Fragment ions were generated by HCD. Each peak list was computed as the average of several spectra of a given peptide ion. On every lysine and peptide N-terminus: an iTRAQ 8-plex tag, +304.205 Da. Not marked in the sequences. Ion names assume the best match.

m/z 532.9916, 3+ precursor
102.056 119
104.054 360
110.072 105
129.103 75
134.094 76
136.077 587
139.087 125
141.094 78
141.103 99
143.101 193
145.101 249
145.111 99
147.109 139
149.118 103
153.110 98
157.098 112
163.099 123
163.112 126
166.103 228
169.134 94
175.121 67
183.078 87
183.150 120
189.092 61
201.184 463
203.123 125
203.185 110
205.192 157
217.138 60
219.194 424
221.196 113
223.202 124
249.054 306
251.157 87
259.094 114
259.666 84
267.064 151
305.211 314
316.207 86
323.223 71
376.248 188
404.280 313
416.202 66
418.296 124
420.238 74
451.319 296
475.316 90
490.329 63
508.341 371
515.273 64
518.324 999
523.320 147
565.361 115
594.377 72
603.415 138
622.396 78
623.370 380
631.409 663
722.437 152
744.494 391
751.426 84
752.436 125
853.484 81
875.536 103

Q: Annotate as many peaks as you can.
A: y1 451.32; y2 508.34; y3 623.37; y4 722.44; y5 853.48; b1 404.28; b2 518.32; b3 631.41; b4 744.49; b5 875.54; a2 490.33; a3 603.42; immonium M 104.05; intact tag 305.21

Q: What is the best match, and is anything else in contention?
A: VNILMVDGK (prob. 99%)

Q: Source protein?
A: Small ribosomal subunit protein uS7 (rpsG, P02359), residues 27 to 35.

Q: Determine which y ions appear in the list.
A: y1, y2, y3, y4 and y5.

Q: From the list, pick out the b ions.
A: b1, b2, b3, b4 and b5.

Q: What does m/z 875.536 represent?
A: m/z 875.536 is identified as b5, representing the first 5 residues (VNILM), charge 1+.